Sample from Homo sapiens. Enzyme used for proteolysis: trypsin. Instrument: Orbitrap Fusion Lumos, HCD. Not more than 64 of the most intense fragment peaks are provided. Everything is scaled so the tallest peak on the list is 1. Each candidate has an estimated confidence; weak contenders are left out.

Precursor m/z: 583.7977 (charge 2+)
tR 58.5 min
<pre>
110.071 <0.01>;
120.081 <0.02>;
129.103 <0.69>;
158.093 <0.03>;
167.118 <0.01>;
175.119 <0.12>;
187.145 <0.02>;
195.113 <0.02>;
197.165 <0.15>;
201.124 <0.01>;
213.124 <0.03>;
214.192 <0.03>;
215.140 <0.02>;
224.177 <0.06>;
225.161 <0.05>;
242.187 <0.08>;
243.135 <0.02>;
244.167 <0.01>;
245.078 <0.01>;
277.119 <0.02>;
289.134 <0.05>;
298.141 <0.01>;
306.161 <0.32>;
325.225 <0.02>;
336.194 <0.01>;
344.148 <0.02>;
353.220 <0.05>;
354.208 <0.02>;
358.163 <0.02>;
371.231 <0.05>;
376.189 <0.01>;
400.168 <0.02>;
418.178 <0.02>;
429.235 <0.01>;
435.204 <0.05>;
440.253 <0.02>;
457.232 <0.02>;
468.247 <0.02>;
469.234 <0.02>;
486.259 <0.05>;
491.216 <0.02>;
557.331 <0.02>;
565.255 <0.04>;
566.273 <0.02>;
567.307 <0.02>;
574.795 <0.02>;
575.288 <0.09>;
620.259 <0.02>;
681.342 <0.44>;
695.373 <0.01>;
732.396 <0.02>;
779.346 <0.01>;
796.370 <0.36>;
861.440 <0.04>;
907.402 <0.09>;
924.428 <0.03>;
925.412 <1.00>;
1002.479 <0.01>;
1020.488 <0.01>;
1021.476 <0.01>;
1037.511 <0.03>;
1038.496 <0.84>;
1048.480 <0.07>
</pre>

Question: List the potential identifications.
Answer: KLQ[+0.9840]DVFEMR
Conf.: 0.99

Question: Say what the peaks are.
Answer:
ion	m/z
imm F	120.081
y1-NH3	158.093
y1	175.119
a2	214.192
int. LQ[+0.9840]-CO	215.140
b2-H2O	224.177
b2-NH3	225.161
b2	242.187
int. LQ[+0.9840]	243.135
int. Q[+0.9840]D	245.078
int. FE	277.119
y2-NH3	289.134
y2	306.161
int. Q[+0.9840]DV	344.148
b3-H2O	353.220
b3-NH3	354.208
int. LQ[+0.9840]D	358.163
b3	371.231
int. VFE	376.189
y3-NH3	418.178
y3	435.204
int. LQ[+0.9840]DV	457.232
b4-H2O	468.247
b4-NH3	469.234
b4	486.259
int. Q[+0.9840]DVF	491.216
precursor-H2O++	574.795
precursor-NH3++	575.288
y5	681.342
b6	732.396
y6-NH3	779.346
y6	796.370
b7	861.440
y7-H2O	907.402
y7	925.412
y8-H2O	1020.488
y8-NH3	1021.476
y8	1038.496

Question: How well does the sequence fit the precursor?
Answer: The deviation from the calculated m/z of 583.7973 is +0.6 ppm.

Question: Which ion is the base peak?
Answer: Ion y7 is the peak at m/z 925.412: the last 7 residues (QDVFEMR), charge 1+.

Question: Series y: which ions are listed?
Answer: y1, y2, y3, y5, y6, y7 and y8.

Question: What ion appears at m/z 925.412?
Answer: The peak at m/z 925.412 belongs to y7, i.e. the last 7 residues (QDVFEMR), charge 1+.